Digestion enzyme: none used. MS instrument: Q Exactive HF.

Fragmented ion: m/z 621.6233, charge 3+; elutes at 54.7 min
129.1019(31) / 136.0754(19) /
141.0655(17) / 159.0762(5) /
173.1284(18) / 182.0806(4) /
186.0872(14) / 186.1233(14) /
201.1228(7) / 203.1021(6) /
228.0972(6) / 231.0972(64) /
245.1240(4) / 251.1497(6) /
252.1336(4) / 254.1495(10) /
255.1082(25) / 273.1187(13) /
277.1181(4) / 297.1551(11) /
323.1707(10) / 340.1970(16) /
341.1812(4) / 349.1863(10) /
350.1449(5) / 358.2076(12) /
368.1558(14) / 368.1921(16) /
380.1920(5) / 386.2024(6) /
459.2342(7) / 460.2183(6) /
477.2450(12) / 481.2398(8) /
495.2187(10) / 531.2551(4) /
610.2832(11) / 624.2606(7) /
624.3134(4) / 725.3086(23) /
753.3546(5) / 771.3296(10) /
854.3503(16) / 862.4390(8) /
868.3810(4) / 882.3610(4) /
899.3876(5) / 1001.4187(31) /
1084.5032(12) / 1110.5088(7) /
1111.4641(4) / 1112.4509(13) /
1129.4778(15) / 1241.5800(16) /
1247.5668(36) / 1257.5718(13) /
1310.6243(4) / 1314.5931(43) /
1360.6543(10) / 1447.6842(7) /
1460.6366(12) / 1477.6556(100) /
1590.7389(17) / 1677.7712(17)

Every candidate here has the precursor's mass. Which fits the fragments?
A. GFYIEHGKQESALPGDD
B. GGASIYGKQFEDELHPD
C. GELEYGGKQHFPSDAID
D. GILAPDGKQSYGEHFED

B fits best.

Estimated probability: 99%
Fragment ions: y12 1477.6556; y2 231.0972; y11 1314.5931; y8 1001.4187; b4-H2O 255.1082; y6 725.3086; immonium Y 136.0754; int. SI-CO 173.1284; y13 1590.7389; y14 1677.7712; int. AS-H2O 141.0655; y7 854.3503; b5-H2O 368.1921; y9 1129.4778; y3 368.1558; b3 186.0872; int. GK 186.1233; y10 1257.5718; b4 273.1187; y9-NH3 1112.4509; y12-NH3 1460.6366; int. YGKQ 477.2450; a5 358.2076; y5 610.2832; int. DELH 495.2187; int. YGK 349.1863; b9 862.4390; y4 481.2398; int. SI 201.1228; b5 386.2024; int. LH 251.1497; int. AS 159.0762; y3-H2O 350.1449; int. ELH 380.1920; y9-H2O 1111.4641; b6-H2O 531.2551; a4 245.1240; int. FE 277.1181